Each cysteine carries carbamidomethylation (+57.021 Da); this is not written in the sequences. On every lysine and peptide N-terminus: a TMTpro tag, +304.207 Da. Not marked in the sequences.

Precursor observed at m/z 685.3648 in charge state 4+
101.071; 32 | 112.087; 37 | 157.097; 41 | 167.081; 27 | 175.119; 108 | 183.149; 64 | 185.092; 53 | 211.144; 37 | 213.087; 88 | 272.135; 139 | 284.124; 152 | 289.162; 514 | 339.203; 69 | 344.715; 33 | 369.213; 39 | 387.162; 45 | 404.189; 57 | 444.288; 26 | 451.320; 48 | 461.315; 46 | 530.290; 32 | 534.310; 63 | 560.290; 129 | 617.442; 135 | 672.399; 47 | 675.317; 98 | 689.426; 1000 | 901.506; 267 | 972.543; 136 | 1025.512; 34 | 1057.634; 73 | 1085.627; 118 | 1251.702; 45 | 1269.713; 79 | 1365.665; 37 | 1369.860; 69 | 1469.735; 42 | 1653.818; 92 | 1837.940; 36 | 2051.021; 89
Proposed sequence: RLDPDAIPSPIQVIEDDRN(+0.98)NR
Estimated probability: 98%
Alternative assignments: none in contention
Molecular formula: C110[13C]7H193N33[15N]2O40 | Theoretical neutral mass: 2737.4320 Da | Explained intensity: 89% | Bonds covered: 11 of 20 | Source protein: Protein transport protein Sec24C (SEC24C, P53992) | Protein positions: 320-340 | Order taken from the database: L2-D3, P4-D5, P8-S9, P10-D16
Interpreted peaks: y1+ (175.119), y2+ (289.162), y3+ (404.189), y4+ (560.290), y5+ (675.317), y12+ (1469.735), y14+ (1653.818), y16+ (1837.940), y18++ (1025.512), b1+ (461.315), b3+ (689.426), b5+ (901.506), b6+ (972.543), b7+ (1085.627), b9+ (1269.713), y2-NH3+ (272.135), y3-NH3+ (387.162), b3-NH3+ (672.399), b7-H2O++ (534.310), b9-H2O+ (1251.702), a7+ (1057.634), internal PS-CO (157.097), internal PS-H2O (167.081), internal IP-CO (183.149), internal PS (185.092), internal IP (211.144), internal DP (213.087), internal PDA (284.124), internal PIQ (339.203), internal AIPS (369.213), imm(Q) (101.071), imm(R-NH3) (112.087)

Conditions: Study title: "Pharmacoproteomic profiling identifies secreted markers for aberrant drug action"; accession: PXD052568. Sample origin: Homo sapiens. Sample conditions: strain: HepaRG. Peptides were generated by digestion with trypsin.